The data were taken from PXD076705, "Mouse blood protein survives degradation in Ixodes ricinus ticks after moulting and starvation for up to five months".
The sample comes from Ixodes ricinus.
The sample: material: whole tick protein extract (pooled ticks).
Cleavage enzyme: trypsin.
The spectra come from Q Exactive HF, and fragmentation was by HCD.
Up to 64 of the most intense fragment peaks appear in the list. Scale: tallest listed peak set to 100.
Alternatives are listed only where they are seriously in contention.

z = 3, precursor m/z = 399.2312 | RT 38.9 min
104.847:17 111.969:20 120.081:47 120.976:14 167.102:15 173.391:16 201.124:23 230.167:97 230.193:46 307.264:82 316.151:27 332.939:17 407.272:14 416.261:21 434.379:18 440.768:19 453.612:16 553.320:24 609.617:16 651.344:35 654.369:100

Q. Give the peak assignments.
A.
201.12	b2+
316.15	b3+
416.26	y4+
440.77	y8++
553.32	y5+
654.37	y6+

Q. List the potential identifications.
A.
1. ISDLITHAIGR 99%

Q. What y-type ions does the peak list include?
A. y4, y5, y6 and y8.

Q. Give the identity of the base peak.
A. What appears at m/z 654.369 is y6+, namely the last 6 residues (THAIGR), charge 1+.

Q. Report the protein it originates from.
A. Putative m13 family peptidase (A0A0K8R2L4), residues 377 to 387.